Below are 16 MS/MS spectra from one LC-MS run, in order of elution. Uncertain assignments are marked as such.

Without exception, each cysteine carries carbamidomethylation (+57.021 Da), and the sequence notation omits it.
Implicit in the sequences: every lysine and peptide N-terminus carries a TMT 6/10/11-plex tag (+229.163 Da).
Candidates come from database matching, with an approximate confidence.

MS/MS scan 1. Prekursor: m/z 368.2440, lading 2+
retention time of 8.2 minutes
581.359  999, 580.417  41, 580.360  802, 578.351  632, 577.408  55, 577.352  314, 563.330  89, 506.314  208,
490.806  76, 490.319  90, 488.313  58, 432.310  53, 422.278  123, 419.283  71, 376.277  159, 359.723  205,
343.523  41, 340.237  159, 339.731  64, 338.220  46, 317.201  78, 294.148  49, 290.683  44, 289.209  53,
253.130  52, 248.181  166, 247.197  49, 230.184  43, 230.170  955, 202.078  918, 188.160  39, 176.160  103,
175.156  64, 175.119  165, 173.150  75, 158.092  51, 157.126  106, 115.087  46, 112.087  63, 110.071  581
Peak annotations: -
Matches: no reliable match
Precursor neutral mass: 734.473 Da

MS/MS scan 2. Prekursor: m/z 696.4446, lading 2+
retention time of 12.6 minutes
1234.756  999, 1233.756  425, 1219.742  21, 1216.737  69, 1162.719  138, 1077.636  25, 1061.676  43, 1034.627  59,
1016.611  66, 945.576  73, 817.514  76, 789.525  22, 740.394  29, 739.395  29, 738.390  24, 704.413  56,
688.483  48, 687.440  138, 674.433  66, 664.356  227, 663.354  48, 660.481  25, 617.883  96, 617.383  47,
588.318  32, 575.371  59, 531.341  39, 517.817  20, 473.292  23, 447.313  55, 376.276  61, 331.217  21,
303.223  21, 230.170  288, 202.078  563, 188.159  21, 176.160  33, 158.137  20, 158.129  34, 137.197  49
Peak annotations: -
Matches: no peptide assigned
Precursor neutral mass: 1390.875 Da

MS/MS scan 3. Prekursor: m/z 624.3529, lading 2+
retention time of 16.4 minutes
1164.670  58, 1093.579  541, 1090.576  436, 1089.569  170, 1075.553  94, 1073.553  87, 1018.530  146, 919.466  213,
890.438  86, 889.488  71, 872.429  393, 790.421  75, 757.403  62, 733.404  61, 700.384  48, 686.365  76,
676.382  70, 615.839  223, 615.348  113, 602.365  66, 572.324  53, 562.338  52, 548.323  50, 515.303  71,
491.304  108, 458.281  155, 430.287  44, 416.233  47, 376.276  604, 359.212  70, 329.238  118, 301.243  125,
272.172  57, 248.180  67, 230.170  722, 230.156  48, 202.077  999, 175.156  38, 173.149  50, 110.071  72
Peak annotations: y1+ +K (376.276), y2+ +D (491.304), y3+ +G (548.323), y5+ +NA (733.404), y7+ +GV (889.488), b1+ +E (359.212), b2+ +G (416.233), b3+ +V (515.303), b5+ +NA (700.384), b6+ +G (757.403), b7+ +D (872.429), prec-H2O++ (615.348), prec-NH3++ (615.839), tag ion (230.170)
Matches:
- EGVNAGDK [85%]
- none of these [15%]
Elemental formula: C47[13C]8H92N12[15N]2O18
Precursor error: -0.9 ppm
Cleavages seen: 6 of 7
Precursor neutral mass: 1246.691 Da
Order not shown by the fragments: N4-A5

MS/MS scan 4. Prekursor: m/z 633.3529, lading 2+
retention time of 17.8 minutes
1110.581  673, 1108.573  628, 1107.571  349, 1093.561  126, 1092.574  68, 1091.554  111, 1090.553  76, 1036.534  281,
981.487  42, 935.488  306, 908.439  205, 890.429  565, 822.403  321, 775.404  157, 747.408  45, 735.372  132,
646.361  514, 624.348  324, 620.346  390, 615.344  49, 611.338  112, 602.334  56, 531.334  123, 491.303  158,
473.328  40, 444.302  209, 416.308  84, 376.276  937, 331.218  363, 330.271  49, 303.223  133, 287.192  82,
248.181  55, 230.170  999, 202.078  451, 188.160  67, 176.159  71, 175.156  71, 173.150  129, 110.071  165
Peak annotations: y1+ +K (376.276), y2+ +D (491.303), y3+ +E (620.346), y4+ +D (735.372), y5+ +S (822.403), y6+ +L (935.488), b1+ +T (331.218), b2+ +L (444.302), b3+ +S (531.334), b4+ +D (646.361), b5+ +E (775.404), b6+ +D (890.429), y3-H2O+ (602.334), a1+ (303.223), a2+ (416.308), a5+ (747.408), prec-H2O++ (624.348), tag ion (230.170)
Matches:
- TLSDEDK [95%]
Elemental formula: C48[13C]8H94N10[15N]2O20
Precursor error: -0.3 ppm
Cleavages seen: 6 of 6
Precursor neutral mass: 1264.691 Da
Order not shown by the fragments: none

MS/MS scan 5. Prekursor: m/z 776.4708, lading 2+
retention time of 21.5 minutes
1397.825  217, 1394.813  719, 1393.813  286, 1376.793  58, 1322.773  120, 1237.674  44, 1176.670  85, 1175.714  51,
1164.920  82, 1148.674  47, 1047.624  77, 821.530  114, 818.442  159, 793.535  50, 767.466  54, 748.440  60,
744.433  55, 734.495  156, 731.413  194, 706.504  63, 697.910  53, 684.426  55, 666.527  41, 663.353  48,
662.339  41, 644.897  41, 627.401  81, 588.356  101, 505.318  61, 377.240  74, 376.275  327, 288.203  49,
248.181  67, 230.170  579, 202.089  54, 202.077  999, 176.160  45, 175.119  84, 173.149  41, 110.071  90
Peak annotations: y1+ +K (376.275), y2+ +E (505.318), y4+ +PE (731.413), y5+ +S (818.442), y6+ +K (1175.714), y6++ (588.356), b1+ +F (377.240), b2+ +K (734.495), b3+ +S (821.530), b5+ +PE (1047.624), b6+ +E (1176.670), a2+ (706.504), a3+ (793.535), a6+ (1148.674), prec-H2O++ (767.466), tag ion (230.170)
Matches:
- FKSPEEK [60%]
- none of these [40%]
Precursor neutral mass: 1550.927 Da

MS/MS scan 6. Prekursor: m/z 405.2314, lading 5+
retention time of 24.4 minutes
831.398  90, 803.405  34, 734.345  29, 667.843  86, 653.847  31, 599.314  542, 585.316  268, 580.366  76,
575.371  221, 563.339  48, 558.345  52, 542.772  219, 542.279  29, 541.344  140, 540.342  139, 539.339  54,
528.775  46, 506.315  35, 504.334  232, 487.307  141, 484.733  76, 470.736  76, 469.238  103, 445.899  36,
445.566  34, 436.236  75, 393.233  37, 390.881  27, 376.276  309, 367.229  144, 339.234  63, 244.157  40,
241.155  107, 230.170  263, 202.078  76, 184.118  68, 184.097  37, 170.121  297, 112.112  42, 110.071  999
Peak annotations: y1+ +K (376.276), y2+ +Q (504.334), y3+ +A (575.371), b1+ +H (367.229), b1++ (184.118), b6++ (469.238), b7++ +F (542.772), b8++ +L (599.314), b9++ +H (667.843), b9+++ (445.566), y2-NH3+ (487.307), y2-NH3++ (244.157), y3-NH3+ (558.345), a1+ (339.234), immonium H (110.071), tag ion (230.170), b9+++ isotope (445.899)
Matches:
- HPSDRDFLHIAQK [98%]
Elemental formula: C85[13C]8H146N24[15N]2O24
Precursor error: -0.3 ppm
Cleavages seen: 8 of 12
Precursor neutral mass: 2021.121 Da
Order not shown by the fragments: P2-D6

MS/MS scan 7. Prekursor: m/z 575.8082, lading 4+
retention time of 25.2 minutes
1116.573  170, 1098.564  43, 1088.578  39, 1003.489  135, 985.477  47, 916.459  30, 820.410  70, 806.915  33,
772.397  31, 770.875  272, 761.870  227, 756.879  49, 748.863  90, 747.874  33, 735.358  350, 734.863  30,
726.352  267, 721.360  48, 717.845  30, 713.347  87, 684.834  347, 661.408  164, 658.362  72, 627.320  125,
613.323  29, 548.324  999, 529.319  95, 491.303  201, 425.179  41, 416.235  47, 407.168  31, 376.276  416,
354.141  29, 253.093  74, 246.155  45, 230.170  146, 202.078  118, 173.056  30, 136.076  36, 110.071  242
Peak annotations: y1+ +K (376.276), y2+ +D (491.303), y2++ (246.155), y3+ +G (548.324), y4+ +I (661.408), b2+ +EG (416.235), b3+ +I (529.319), b4+ +E (658.362), b5+ +N (772.397), b7+ +GS (916.459), b8+ +S (1003.489), b9+ +I (1116.573), b10++ +H (627.320), b11++ +D (684.834), b12++ +T (735.358), b13++ +A (770.875), b14++ +V (820.410), b8-H2O+ (985.477), b9-H2O+ (1098.564), b12-H2O++ (726.352), b13-H2O++ (761.870), a9+ (1088.578), internal GD (173.056), internal HD (253.093), internal HDT (354.141), internal HDTA (425.179), immonium H (110.071), tag ion (230.170)
Matches:
- EGIENGSSIHDTAVIGDK [99%]
Elemental formula: C92[13C]8H164N24[15N]2O35
Precursor error: -1.1 ppm
Cleavages seen: 15 of 17
Precursor neutral mass: 2299.204 Da
Order not shown by the fragments: E1-G2, G6-S7

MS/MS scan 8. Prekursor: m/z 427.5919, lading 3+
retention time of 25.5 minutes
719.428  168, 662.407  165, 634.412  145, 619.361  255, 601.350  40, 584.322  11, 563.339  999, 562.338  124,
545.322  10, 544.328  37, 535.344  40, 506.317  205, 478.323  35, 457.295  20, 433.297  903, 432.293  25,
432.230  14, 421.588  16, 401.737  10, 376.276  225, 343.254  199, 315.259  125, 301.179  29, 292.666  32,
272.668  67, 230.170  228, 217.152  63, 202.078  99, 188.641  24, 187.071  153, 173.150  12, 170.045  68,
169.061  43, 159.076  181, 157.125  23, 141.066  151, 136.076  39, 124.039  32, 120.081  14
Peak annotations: y1+ +K (376.276), y1++ (188.641), y2+ +G (433.297), y2++ (217.152), y3+ +E (562.338), y4+ +G (619.361), b1+ +I (343.254), b2+ +Y (506.317), b3+ +G (563.339), b4+ +V (662.407), b5+ +G (719.428), y3-H2O+ (544.328), y3-H2O++ (272.668), y4-H2O+ (601.350), y4-H2O++ (301.179), a1+ (315.259), a2+ (478.323), a3+ (535.344), a4+ (634.412), prec-H2O+++ (421.588), internal GE-CO (159.076), internal GE-H2O (169.061), internal GE (187.071), immonium Y (136.076), tag ion (230.170)
Matches:
- IYGVGEGK [95%]
Elemental formula: C53[13C]8H99N11[15N]2O16
Precursor error: -0.2 ppm
Cleavages seen: 7 of 7
Precursor neutral mass: 1279.754 Da
Order not shown by the fragments: none

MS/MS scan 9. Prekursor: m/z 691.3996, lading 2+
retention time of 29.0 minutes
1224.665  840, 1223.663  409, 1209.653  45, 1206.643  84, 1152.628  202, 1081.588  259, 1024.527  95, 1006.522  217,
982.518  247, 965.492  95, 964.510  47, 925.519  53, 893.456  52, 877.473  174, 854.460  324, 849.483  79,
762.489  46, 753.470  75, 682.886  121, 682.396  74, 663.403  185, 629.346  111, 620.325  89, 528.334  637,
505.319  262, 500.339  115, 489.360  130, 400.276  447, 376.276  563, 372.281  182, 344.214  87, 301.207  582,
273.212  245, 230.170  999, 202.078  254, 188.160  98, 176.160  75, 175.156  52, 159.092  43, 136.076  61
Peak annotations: y1+ +K (376.276), y2+ +E (505.319), y4+ +YW (854.460), y5+ +Q (982.518), y6+ +V (1081.588), b1+ +A (301.207), b2+ +V (400.276), b3+ +Q (528.334), b5+ +YW (877.473), b6+ +E (1006.522), y5-H2O+ (964.510), y5-NH3+ (965.492), a1+ (273.212), a2+ (372.281), a3+ (500.339), a5+ (849.483), prec-H2O++ (682.396), prec-NH3++ (682.886), immonium Y (136.076), immonium W (159.092), tag ion (230.170)
Matches:
- AVQYWEK [80%]
- none of these [20%]
Precursor neutral mass: 1380.785 Da

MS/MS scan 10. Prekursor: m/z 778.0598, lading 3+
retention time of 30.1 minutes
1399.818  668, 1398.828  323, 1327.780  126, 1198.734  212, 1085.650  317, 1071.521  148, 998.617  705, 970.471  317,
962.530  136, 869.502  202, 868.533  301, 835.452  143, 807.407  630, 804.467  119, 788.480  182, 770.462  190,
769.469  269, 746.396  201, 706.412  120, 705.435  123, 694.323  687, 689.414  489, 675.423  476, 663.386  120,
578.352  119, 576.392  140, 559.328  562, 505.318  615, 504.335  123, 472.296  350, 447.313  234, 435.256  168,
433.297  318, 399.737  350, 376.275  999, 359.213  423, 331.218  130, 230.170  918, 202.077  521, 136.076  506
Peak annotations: y1+ +K (376.275), y2+ +E (505.318), y4+ +GI (675.423), y5+ +E (804.467), b1+ +E (359.213), b4+ +GYD (694.323), b5+ +I (807.407), b6+ +Y (970.471), b7+ +T (1071.521), a1+ (331.218), immonium Y (136.076), tag ion (230.170)
Matches:
- EGYDIYTATNGNEGIEK [99%]
Elemental formula: C96[13C]8H160N22[15N]2O36
Precursor error: -2.6 ppm
Cleavages seen: 9 of 16
Precursor neutral mass: 2331.158 Da
Order not shown by the fragments: G2-D4, A8-N12, G14-I15
Probable second peptide in the scan: ELSPLVGQQK [z=2] - b2+ (472.296), y2+ (504.335), b3+ (559.328), y4+ (689.414), b5+ (769.469), y5+ (788.480), b6+ (868.533), y7+ (998.617), y8+ (1085.650), y9+ (1198.734)

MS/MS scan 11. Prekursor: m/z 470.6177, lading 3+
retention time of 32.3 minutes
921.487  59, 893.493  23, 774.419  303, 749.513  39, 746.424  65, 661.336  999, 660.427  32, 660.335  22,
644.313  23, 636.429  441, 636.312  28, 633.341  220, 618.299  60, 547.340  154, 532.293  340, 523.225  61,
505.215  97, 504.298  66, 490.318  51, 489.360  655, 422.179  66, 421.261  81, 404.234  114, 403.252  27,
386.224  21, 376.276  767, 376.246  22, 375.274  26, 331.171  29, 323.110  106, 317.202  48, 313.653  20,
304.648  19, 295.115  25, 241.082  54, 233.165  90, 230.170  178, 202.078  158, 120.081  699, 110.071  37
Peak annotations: y1+ +K (376.276), y2+ +L (489.360), y3+ +F (636.429), y4+ +L (749.513), b1+ +S (317.202), b2+ +S (404.234), b3+ +Q (532.293), b4+ +E (661.336), b5+ +L (774.419), b6+ +F (921.487), b2-H2O+ (386.224), b4-NH3+ (644.313), a3+ (504.298), a4+ (633.341), a5+ (746.424), a6+ (893.493), immonium F (120.081), tag ion (230.170)
Matches:
- SSQELFLK [99%]
Elemental formula: C59[13C]8H110N12[15N]2O18
Precursor error: -1.3 ppm
Cleavages seen: 7 of 7
Precursor neutral mass: 1408.831 Da
Order not shown by the fragments: none

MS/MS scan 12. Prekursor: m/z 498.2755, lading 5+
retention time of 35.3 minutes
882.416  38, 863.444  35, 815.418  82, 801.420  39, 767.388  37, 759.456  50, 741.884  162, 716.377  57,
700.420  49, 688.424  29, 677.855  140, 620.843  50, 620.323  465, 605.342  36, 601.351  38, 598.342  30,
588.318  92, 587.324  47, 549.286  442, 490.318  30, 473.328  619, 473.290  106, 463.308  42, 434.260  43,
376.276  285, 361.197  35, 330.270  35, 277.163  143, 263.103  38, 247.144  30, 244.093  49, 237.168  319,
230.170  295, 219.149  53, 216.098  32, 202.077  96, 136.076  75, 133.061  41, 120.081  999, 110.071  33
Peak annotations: y1+ +K (376.276), y2+ +P (473.328), y2++ (237.168), y4+ +TN (688.424), y5+ +A (759.456), b2+ +FG (434.260), b3+ +D (549.286), b4+ +A (620.323), b5+ +F (767.388), b6+ +D (882.416), b8++ +KD (677.855), b9++ +Q (741.884), b10++ +F (815.418), internal TN (216.098), internal FV-CO (219.149), internal DQ (244.093), internal FV (247.144), internal FD (263.103), internal DK (473.290), internal DKD (588.318), internal KDQ (601.351), internal DKDQ (716.377), immonium F (120.081), tag ion (230.170)
Matches:
- FGDAFDKDQFVATNPK [99%]
Elemental formula: C106[13C]12H178N23[15N]3O32
Precursor error: -0.1 ppm
Cleavages seen: 12 of 15
Precursor neutral mass: 2486.341 Da
Order not shown by the fragments: F1-G2, K7-D8, T13-N14

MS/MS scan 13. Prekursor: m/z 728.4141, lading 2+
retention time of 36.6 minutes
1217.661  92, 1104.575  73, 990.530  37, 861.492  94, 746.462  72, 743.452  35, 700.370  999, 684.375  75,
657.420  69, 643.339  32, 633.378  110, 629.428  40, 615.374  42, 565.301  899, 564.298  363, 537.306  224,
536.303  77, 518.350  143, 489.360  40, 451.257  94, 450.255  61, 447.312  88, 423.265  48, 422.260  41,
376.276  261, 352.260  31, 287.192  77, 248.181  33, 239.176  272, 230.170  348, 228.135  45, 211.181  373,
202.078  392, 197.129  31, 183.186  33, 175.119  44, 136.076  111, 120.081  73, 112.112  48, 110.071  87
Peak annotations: -
Matches: unassigned
Precursor neutral mass: 1454.814 Da

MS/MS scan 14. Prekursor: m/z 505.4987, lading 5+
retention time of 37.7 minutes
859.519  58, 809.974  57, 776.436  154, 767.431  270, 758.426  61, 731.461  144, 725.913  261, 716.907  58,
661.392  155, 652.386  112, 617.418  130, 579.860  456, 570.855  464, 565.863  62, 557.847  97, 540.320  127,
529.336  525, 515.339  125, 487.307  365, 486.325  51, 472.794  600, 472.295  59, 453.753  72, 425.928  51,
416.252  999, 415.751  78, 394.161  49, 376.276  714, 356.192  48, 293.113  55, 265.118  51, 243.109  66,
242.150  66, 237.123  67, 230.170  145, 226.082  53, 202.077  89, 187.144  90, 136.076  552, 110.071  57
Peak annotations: y1+ +K (376.276), y3+ +LQ (617.418), y4+ +N (731.461), y5+ +Q (859.519), b3++ +KED (416.252), b4++ +I (472.794), b5++ +L (529.336), b6++ +T (579.860), b7++ +Y (661.392), b8++ +E (725.913), b9++ +T (776.436), y2-H2O+ (486.325), y2-NH3+ (487.307), b6-H2O++ (570.855), b7-H2O++ (652.386), b8-H2O++ (716.907), b9-H2O++ (767.431), internal TY-CO (237.123), internal LQ (242.150), internal QN (243.109), internal TY (265.118), internal YE (293.113), internal LQN (356.192), internal TYE (394.161), immonium Y (136.076), tag ion (230.170)
Matches:
- KEDILTYETLQNLQK [99%]
Elemental formula: C105[13C]12H194N23[15N]3O34
Precursor error: +0.3 ppm
Cleavages seen: 11 of 14
Precursor neutral mass: 2522.457 Da
Order not shown by the fragments: K1-D3, L13-Q14

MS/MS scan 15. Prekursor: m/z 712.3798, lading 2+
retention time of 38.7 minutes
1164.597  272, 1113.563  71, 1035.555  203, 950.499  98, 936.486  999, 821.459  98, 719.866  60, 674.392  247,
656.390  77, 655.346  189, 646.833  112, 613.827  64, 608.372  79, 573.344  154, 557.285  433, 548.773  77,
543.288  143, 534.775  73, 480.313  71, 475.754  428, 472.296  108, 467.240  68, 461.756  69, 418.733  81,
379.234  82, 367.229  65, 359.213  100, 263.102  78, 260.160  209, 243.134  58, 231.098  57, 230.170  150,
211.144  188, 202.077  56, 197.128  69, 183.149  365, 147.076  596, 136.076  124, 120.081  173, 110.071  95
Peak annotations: y1+ +Q (147.076), y2+ +L (260.160), b1+ +E (359.213), b2+ +L (472.296), b3+ +T (573.344), b4+ +T (674.392), b5+ +F (821.459), b6+ +D (936.486), b7+ +V (1035.555), b8+ +E (1164.597), y2-NH3+ (243.134), internal FD (263.102), immonium F (120.081), tag ion (230.170)
Matches:
- ELTTFDVELQ [99%]
Elemental formula: C61[13C]4H103N12[15N]O22
Precursor error: +0.4 ppm
Cleavages seen: 9 of 9
Precursor neutral mass: 1422.745 Da
Order not shown by the fragments: none

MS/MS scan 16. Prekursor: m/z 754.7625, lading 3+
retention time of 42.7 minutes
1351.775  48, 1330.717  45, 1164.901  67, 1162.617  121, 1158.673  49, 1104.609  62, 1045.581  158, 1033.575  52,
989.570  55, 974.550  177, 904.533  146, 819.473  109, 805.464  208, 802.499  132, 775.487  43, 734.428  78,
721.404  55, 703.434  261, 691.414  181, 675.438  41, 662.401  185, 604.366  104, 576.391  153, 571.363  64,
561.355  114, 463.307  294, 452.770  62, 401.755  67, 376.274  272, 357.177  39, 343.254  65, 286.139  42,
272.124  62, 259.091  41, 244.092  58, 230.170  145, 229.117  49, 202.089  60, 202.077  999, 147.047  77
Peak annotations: y1+ +K (376.274), y2+ +S (463.307), y3+ +I (576.391), y4+ +D (691.414), y5+ +Q (819.473), y7+ +GL (989.570), y8+ +D (1104.609), b1+ +L (343.254), b3+ +FN (604.366), b4+ +V (703.434), b5+ +V (802.499), b7+ +GD (974.550), b8+ +A (1045.581), b9+ +I (1158.673), b11+ +DG (1330.717), a4+ (675.438), internal ID (229.117), internal QD (244.092), internal VGD (272.124), internal IDG (286.139), internal LQD (357.177), tag ion (230.170)
Matches:
- LFNVVGDAIDGLQDISK [99%]
Elemental formula: C96[13C]8H170N22[15N]2O31
Precursor error: -0.7 ppm
Cleavages seen: 14 of 16
Precursor neutral mass: 2261.266 Da
Order not shown by the fragments: F2-N3, G6-D7

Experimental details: The analysed material came from Chryseobacterium sp. P567. The sample: strain: WX1; material: cells; time: 24 h; medium: doxycycline degradation medium. Proteins were cut into peptides with trypsin. Run on Orbitrap Exploris 480, fragmented with HCD.